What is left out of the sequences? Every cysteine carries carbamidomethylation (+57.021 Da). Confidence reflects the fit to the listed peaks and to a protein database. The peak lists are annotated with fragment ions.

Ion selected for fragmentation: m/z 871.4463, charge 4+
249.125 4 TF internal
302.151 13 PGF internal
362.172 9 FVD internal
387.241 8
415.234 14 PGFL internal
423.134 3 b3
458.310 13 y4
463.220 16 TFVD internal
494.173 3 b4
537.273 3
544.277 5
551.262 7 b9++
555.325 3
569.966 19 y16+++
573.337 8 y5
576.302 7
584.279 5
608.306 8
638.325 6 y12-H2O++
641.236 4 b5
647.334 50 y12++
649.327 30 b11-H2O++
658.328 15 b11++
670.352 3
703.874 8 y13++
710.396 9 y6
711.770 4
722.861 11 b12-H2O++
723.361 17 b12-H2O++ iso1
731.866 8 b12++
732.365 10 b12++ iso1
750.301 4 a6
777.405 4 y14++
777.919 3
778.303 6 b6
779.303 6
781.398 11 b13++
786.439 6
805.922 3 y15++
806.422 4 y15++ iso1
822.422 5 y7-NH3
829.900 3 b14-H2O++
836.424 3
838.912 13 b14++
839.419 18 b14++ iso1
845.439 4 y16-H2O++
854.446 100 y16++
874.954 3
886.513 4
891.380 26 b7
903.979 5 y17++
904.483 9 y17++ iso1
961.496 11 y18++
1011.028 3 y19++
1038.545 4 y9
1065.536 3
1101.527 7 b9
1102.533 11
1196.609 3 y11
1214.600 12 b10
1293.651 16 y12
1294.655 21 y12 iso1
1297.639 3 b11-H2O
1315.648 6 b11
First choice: FCDAFHIPIITFVDVPGFLPGTAQEHN[Deamidated]GIIR, almost certain, 99%
Modifications: deamidation on N27; Calculated monoisotopic mass: 3481.7493 Da; Mass error: +2.0 ppm; Intensity explained: 87%; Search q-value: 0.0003

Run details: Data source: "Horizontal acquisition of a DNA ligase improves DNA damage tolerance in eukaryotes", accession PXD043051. Organism: Adineta vaga. For digestion, trypsin was used. Data acquired on timsTOF Pro.